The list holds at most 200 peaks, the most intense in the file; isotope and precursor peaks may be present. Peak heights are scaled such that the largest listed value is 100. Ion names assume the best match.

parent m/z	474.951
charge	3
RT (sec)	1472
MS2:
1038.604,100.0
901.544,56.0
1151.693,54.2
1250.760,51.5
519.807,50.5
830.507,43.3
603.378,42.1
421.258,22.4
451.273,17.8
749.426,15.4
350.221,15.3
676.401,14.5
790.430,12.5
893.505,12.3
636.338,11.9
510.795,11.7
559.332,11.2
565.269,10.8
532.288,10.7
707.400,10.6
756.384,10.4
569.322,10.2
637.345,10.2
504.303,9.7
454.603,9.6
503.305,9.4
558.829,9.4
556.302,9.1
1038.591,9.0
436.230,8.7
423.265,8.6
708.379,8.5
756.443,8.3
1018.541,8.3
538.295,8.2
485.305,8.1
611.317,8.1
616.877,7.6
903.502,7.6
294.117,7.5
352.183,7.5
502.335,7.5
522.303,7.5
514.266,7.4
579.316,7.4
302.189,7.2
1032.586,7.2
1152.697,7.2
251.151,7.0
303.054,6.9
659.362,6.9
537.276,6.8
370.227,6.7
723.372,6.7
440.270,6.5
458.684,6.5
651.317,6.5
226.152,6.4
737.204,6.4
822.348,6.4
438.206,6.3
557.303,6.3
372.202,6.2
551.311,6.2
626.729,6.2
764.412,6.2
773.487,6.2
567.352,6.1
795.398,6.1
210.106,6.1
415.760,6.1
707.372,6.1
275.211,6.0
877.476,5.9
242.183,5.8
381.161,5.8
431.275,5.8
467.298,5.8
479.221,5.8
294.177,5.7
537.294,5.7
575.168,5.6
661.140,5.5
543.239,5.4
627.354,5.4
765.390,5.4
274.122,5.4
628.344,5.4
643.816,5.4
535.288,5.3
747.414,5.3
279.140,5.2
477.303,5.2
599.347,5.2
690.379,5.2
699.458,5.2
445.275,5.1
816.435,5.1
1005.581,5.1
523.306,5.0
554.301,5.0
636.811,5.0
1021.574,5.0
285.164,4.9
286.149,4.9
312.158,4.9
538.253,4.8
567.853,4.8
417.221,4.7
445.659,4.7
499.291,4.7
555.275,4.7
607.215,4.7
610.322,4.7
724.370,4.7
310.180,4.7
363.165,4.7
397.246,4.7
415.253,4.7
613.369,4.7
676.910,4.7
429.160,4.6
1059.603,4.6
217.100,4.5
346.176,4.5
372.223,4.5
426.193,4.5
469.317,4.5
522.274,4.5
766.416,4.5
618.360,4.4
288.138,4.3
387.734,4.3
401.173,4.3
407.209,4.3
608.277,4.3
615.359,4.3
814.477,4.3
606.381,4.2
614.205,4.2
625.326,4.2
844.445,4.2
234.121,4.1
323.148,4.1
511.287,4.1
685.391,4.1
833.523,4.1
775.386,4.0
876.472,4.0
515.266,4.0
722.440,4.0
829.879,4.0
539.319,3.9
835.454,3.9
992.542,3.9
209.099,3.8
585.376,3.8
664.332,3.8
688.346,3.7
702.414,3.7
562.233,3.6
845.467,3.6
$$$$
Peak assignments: y2 (275.211), y4 (502.335), y5 (603.378), y5²⁺ (302.189), y7 (773.487), y8 (830.507), y8²⁺ (415.760), y9 (901.544), y9²⁺ (451.273), y10 (1038.604), y10²⁺ (519.807), y11 (1151.693), y12 (1250.760), y13²⁺ (676.401), b5 (522.303), b8 (707.372), y4-NH3 (485.305), y5-H2O (585.376), y6-NH3²⁺ (350.221), y10-NH3 (1021.574), y10-H2O²⁺ (510.795), y10-NH3²⁺ (511.287), y11-H2O²⁺ (567.352), y12-H2O²⁺ (616.877), b5-H2O (504.303), b10-H2O (903.502), b11-NH3 (1018.541), int LH (251.151), int HAGG (323.148), int VLHA (421.258), b5 M+1 (523.306), y11-H2O²⁺ M+1 (567.853), y11 M+1 (1152.697)
Best hit: ATVLHAGGITNLKK (prob. 99%)
Mods: none | Chemical formula: C63H111N19O18 | Calculated monoisotopic mass: 1421.8354 Da | Cleavages seen: 11 of 13 | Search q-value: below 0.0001 | Precursor neutral mass: 1421.831 Da | Order taken from the database: N11-L12

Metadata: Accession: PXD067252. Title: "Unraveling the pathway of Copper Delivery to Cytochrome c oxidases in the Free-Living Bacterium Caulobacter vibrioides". In terms of species, the sample is from Caulobacter vibrioides NA1000. Recorded for this sample: strain: NA1000; material: whole cells. Cleaved with trypsin. Source instrument: timsTOF Pro.